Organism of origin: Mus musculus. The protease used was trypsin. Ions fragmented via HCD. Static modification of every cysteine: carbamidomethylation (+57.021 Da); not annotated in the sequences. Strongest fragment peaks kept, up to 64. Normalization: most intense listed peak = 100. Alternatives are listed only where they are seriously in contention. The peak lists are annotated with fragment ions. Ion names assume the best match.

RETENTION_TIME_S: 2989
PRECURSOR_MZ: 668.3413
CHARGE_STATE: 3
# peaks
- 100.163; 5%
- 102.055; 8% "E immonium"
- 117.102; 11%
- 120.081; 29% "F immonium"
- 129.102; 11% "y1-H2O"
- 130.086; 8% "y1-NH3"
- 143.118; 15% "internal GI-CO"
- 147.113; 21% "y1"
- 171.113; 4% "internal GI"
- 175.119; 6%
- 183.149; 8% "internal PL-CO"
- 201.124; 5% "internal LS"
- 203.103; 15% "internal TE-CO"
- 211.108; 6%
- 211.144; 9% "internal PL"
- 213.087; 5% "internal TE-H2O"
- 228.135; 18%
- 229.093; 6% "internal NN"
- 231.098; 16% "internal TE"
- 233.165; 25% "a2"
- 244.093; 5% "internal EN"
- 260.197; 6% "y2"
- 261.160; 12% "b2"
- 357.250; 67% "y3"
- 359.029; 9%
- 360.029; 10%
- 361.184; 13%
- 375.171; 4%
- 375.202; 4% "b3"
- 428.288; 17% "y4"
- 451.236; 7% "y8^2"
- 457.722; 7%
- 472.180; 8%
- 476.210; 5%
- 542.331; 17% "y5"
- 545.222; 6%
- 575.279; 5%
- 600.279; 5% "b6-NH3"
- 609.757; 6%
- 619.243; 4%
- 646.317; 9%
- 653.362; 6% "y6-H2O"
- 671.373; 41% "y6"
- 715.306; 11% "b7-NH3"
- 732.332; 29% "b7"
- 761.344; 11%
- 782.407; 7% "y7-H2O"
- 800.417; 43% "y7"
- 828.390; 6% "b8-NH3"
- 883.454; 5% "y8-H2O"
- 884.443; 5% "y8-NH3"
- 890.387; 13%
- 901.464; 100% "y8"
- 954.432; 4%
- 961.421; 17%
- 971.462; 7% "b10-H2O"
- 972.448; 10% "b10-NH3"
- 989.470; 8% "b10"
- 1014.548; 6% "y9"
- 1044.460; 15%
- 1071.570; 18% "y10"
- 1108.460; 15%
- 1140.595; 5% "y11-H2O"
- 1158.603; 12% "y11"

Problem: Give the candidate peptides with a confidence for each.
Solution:
#1 IFNNGADLSGITEENAPLK (99%)

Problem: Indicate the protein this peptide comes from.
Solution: Alpha-1-antitrypsin 1-1 (Serpina1a, P07758), residues 329 to 347 (not unique: other genes encoding it, 3).

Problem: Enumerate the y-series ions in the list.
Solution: y1, y2, y3, y4, y5, y6, y7, y8, y9, y10 and y11.

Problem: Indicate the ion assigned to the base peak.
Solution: m/z 901.464 is identified as y8, representing the last 8 residues (TEENAPLK), charge 1+.

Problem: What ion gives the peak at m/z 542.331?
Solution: The peak at m/z 542.331 comes from y5, that is, the last 5 residues (NAPLK), charge 1+.